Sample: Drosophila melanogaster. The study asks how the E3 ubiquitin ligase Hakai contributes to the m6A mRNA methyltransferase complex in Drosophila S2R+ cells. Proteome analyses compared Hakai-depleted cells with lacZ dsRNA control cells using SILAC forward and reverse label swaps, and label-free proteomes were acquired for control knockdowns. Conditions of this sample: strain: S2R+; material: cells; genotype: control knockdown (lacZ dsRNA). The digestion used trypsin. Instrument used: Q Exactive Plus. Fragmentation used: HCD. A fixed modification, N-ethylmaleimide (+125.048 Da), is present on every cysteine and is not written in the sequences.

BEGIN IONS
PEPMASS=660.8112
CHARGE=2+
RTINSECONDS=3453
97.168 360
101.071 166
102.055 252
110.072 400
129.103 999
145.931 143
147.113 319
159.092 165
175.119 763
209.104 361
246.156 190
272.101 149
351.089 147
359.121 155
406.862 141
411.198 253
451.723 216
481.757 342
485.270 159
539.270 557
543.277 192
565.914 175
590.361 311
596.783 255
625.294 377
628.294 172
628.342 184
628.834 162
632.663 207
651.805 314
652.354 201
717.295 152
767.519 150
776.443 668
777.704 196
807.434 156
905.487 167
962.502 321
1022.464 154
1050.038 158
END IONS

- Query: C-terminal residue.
  That is arginine (R).

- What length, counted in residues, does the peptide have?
  It contains 12 residues.

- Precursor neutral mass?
  1319.608 Da, where the mass equals 2 times (m/z − 1.00728).

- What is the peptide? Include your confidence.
    AGDDGEWTSVKR	high

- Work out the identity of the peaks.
  a2	101.071
immonium E	102.055
immonium W	159.092
y1	175.119
b4	359.121
y8^2	481.757
y9^2	539.270
y5	590.361
y10^2	596.783
y11^2	625.294
precursor-H2O^2	651.805
y6	776.443
y7	905.487
y8	962.502

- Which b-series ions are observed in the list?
  b4.

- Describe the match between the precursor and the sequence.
  The error is -2.1 ppm relative to the theoretical m/z of 660.8126.

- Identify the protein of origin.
  Eukaryotic translation initiation factor 3 subunit A (eIF3a, Q9VN25), residues 1128 to 1139.

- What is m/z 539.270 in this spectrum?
  Identity of m/z 539.270: y9^2 - the last 9 residues (DGEWTSVKR), charge 2+.